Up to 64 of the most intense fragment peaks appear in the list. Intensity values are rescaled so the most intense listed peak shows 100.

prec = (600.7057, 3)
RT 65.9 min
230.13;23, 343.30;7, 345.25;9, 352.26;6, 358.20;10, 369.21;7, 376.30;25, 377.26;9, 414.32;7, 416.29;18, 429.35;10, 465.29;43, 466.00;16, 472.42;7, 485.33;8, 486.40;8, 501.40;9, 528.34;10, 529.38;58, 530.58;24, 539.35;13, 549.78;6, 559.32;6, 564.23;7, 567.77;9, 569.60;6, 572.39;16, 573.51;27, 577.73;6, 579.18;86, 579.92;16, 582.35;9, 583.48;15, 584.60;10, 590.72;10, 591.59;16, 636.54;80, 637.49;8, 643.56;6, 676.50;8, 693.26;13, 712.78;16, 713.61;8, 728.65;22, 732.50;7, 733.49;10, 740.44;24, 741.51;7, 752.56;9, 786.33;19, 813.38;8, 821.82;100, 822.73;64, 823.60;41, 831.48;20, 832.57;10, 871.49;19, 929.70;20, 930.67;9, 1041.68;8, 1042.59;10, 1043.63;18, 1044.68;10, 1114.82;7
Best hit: [+229.1629]-DALPNMPVK[+229.1629]K[+229.1629], probability 99%
Chemical formula: C73[13C]12H145N16[15N]3O20S
Precursor error: +0.3 ppm
Bond coverage: 7 of 9
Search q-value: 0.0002
Source protein: Large ribosomal subunit protein uL14 (rplN, Q31L17)
Protein's organism: Synechococcus elongatus
Neutral mass: 1799.095 Da
Residues the ladder does not order: P4-N5, P7-V8
Matched peaks:
y1	376.30
y2	733.49
y4	929.70
y4²⁺	465.29
y7²⁺	636.54
y8²⁺	693.26
y9²⁺	728.65
b1	345.25
b2	416.29
b3	529.38
b5	740.44
b6	871.49
a3	501.40
y1+i	377.26
b5+i	741.51
y4+i	930.67

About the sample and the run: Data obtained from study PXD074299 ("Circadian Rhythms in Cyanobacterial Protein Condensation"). The sample was prepared from Synechococcus elongatus PCC 7942 = FACHB-805. Sample conditions: strain: PCC 7942; time: dusk; extract: insoluble pellet fraction. Proteins were subjected to digestion with trypsin. The peptide ions were fragmented by CID; the mass spectrometer was Orbitrap Fusion Lumos. Expect fragment mass errors of up to 0.5 m/z.